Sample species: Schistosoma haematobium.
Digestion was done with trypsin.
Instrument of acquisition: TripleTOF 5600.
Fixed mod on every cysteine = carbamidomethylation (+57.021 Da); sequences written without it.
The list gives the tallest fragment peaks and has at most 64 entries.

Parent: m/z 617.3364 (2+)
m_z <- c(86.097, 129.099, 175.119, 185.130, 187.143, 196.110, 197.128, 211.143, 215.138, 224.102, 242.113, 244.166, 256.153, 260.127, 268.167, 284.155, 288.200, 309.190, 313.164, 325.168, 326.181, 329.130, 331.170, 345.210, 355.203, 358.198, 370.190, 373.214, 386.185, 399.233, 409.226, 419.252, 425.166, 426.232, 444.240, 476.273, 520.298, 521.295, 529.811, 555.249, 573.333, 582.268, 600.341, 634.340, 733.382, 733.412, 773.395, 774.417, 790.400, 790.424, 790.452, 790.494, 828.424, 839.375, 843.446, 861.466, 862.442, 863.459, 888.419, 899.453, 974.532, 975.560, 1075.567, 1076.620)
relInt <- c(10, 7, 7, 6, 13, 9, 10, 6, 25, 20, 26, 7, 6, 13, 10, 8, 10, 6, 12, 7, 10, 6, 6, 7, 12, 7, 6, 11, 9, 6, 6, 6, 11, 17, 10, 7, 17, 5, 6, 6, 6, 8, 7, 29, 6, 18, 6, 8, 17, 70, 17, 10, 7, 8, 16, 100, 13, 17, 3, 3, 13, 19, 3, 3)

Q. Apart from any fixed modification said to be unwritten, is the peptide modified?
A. Modifications to report: none.

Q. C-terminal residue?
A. R (arginine).

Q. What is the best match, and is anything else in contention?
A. ASTLAGVNTMLR
Match confidence: 0.99

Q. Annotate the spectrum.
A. 86.097 -> imm L/I; 175.119 -> y1; 185.130 -> internal-LA; 242.113 -> b3-H2O; 260.127 -> b3; 288.200 -> y2; 355.203 -> b4-H2O; 358.198 -> y6-H2O++; 373.214 -> b4; 419.252 -> y3; 426.232 -> b5-H2O; 444.240 -> b5; 520.298 -> y4; 600.341 -> b7; 634.340 -> y5; 733.412 -> y6; 773.395 -> y7-NH3; 790.424 -> y7; 843.446 -> y8-H2O; 861.466 -> y8; 974.532 -> y9

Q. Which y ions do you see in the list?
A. y1, y2, y3, y4, y5, y6, y7, y8 and y9.

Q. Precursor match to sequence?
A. Calculated m/z: 617.3346; error: +2.9 ppm.